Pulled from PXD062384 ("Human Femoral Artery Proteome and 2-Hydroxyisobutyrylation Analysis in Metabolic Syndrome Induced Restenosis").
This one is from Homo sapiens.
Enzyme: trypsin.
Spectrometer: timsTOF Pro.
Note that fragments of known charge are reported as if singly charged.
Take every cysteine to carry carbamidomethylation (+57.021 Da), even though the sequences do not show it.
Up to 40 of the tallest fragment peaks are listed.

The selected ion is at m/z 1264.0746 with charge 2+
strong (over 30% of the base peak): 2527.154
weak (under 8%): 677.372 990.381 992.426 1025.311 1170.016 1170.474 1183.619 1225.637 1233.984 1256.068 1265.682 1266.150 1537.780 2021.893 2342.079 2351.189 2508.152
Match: SCDKTHTCPPCPAPELLGGPSVF
Certainty: low, 60%
Precursor neutral mass: 2526.135 Da
Assignments: {"b8": 990.381, "y12": 1183.619, "y15": 1537.780, "b18": 2021.893, "prec": 2527.154}